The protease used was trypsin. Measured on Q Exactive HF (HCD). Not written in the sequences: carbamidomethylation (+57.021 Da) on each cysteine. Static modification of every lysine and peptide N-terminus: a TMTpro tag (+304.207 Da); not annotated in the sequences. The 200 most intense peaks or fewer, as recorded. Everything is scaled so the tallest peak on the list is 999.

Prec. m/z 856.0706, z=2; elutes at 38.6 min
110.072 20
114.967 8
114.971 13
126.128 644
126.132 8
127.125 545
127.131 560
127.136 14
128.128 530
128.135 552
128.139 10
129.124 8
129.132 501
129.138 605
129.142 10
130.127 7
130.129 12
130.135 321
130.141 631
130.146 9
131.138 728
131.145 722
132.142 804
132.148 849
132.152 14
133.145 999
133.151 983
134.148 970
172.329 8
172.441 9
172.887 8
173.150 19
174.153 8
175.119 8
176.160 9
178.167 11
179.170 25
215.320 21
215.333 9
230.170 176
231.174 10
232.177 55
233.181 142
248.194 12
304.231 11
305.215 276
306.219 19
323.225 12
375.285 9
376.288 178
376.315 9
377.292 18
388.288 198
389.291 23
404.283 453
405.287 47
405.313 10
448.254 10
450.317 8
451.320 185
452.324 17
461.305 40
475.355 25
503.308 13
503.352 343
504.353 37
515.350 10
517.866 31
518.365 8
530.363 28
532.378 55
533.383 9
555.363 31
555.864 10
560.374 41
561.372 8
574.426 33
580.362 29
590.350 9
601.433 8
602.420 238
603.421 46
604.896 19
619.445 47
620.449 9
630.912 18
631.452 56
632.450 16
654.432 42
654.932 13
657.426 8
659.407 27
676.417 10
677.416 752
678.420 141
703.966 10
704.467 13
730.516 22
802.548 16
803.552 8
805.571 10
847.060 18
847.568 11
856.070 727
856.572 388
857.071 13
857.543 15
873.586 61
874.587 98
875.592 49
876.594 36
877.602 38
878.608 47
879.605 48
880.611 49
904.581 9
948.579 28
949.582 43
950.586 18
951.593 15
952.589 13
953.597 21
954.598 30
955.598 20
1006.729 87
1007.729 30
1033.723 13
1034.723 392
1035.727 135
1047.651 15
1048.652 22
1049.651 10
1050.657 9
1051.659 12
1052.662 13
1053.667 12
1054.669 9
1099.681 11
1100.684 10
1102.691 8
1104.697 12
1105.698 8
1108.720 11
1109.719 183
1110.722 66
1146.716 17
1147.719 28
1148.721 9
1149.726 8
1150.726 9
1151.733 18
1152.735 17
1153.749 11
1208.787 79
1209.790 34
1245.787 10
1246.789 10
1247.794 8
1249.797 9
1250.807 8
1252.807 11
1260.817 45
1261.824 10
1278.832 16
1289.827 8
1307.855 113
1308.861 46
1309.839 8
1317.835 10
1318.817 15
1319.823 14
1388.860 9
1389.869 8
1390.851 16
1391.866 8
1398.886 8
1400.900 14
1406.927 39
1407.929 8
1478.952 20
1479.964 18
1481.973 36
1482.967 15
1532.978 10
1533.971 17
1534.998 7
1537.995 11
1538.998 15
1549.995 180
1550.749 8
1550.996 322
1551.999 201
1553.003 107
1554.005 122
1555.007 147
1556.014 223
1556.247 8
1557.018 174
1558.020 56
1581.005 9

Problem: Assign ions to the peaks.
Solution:
451.320	y1
580.362	y2
677.416	y3
1109.719	y4
555.363	y4++
1208.787	y5
604.896	y5++
1307.855	y6
654.432	y6++
404.283	b1
503.352	b2
602.420	b3
1034.723	b4
517.866	b4++
1260.817	b6
630.912	b6++
659.407	y3-H2O
376.288	a1
475.355	a2
574.426	a3
1006.729	a4
847.060	p-H2O++
856.070	p++
530.363	internal-KP
532.378	internal-VK
305.215	tag ion
126.128	reporter ion
126.132	reporter ion
127.125	reporter ion
127.131	reporter ion
127.136	reporter ion
128.128	reporter ion
128.135	reporter ion
128.139	reporter ion
129.132	reporter ion
129.138	reporter ion
129.142	reporter ion
130.129	reporter ion
130.135	reporter ion
130.141	reporter ion
130.146	reporter ion
131.138	reporter ion
131.145	reporter ion
132.142	reporter ion
132.148	reporter ion
132.152	reporter ion
133.145	reporter ion
133.151	reporter ion
134.148	reporter ion
306.219	tag ion isotope
377.292	a1 isotope
405.287	b1 isotope
452.324	y1 isotope
504.353	b2 isotope
518.365	b4++ isotope
533.383	internal-VK isotope
555.864	y4++ isotope
603.421	b3 isotope
654.932	y6++ isotope
678.420	y3 isotope
847.568	p-H2O++ isotope
856.572	p++ isotope
857.071	p++ 2nd isotope
1007.729	a4 isotope
1035.727	b4 isotope
1110.722	y4 isotope
1209.790	y5 isotope
1261.824	b6 isotope
1308.861	y6 isotope

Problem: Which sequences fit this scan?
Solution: VVVKPEK (99%)

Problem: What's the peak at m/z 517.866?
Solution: What appears at m/z 517.866 is b4++, namely the first 4 residues (VVVK), charge 2+.

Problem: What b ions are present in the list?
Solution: b1, b2, b3, b4 and b6.

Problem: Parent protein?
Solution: Protein PRRC2C (PRRC2C, Q9Y520), residues 1046 to 1052.

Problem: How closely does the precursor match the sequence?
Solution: We calculate m/z 856.0685, so the error is +2.4 ppm.